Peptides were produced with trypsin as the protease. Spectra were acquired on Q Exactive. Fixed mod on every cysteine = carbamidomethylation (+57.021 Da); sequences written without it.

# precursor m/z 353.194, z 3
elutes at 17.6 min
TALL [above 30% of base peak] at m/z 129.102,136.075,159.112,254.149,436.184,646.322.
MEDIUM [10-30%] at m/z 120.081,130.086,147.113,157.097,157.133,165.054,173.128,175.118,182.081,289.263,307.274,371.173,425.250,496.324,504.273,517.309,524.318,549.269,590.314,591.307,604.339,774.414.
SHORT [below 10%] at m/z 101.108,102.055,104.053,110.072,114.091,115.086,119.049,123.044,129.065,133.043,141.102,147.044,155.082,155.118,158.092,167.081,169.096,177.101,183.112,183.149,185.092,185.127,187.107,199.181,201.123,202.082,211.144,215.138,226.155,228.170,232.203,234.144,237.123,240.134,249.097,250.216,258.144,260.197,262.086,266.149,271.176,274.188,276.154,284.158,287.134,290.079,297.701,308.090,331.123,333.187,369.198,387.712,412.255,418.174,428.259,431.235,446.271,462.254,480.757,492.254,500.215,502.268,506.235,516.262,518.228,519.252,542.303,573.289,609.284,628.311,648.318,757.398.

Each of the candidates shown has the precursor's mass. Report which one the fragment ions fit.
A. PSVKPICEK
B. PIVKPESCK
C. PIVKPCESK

Option A, PSVKPICEK.

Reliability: 0.99
Ions assigned: imm(K) (101.11), imm(E) (102.06), y1-H2O (129.10), y1-NH3 (130.09), imm(C(cam)) (133.04), y1 (147.11), a2 (157.10), b2-H2O (167.08), b2 (185.09), y2-H2O (258.14), b3-H2O (266.15), y2 (276.15), b3 (284.16), int. PIC (371.17), y6 2+ (387.71), b4 (412.26), y3-H2O (418.17), y3 (436.18), y8 2+ (480.76), int. PICE (500.22), y4 (549.27), y5-H2O (628.31), y5 (646.32), y6-NH3 (757.40), y6 (774.41)